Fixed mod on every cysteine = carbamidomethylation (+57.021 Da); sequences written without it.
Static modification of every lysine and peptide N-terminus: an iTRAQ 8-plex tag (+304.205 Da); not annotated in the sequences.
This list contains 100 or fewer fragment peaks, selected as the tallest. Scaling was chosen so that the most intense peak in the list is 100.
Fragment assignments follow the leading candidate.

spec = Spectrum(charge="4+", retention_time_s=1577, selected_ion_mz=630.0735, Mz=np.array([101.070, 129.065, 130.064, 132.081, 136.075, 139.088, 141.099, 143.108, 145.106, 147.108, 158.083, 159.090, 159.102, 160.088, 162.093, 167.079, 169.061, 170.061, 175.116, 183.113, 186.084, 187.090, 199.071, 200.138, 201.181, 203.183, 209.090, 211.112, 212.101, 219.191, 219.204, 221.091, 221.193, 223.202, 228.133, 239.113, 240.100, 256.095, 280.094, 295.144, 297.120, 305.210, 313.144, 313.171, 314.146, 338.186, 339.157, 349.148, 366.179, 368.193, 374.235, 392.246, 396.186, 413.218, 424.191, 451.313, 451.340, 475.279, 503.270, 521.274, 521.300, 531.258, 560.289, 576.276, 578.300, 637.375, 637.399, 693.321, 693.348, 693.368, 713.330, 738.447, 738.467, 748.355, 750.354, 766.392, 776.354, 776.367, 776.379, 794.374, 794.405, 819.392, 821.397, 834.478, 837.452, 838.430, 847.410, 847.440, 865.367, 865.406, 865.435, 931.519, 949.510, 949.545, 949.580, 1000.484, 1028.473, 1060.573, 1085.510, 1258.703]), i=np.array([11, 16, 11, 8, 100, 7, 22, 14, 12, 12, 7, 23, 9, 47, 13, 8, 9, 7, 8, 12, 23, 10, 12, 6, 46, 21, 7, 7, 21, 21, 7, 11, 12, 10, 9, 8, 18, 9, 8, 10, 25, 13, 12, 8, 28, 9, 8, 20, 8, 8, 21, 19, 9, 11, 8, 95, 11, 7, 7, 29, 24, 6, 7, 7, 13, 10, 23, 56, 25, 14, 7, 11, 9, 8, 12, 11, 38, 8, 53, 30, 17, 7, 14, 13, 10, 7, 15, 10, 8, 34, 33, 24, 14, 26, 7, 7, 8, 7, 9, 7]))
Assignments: 451.313 y1 +K, 637.399 y2 +W, 738.447 y3 +T, 949.545 y5 +PN, 475.279 y5^2, 392.246 b1 +S, 578.300 b3 +EG, 693.348 b4 +D, 794.374 b5 +T, 865.406 b6 +A, 1028.473 b7 +Y, 1085.510 b8 +G, 834.478 y4-18, 931.519 y5-18, 1060.573 y6-17, 503.270 b2-18, 560.289 b3-18, 776.367 b5-18, 847.410 b6-18, 766.392 a5, 1000.484 a7, 314.146 internal-GQQ, 413.218 internal-GQQV, 101.070 immonium Q, 136.075 immonium Y, 159.090 immonium W
Candidate: SEGDTAYGQQVQPNTWK, 99%
PTMs: only the fixed ones | Theoretical neutral mass: 2516.2757 Da | Precursor mass error: -4.3 ppm | Share of listed intensity explained: 35% | Bond coverage: 11 of 16 | Species: Mus musculus | Residues whose order the peaks leave open: E2-G3, Q9-Q12, P13-N14

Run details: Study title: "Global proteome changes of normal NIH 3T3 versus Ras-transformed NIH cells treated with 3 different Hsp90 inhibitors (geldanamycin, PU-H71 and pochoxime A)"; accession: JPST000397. Species: Mus musculus. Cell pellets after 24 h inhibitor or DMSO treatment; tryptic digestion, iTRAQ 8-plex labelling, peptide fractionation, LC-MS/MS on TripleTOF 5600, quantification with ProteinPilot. Sample conditions: material: cultured fibroblast cells; time: 24 h treatment; medium: DMEM with 10% fetal bovine serum; mixed in run: normal NIH-3T3 and Ras-transformed NIH-3T3 cells treated with vehicle (DMSO), geldanamycin, PU-H71 or pochoxime A. Protease for the digest: trypsin. Source instrument: TripleTOF 5600.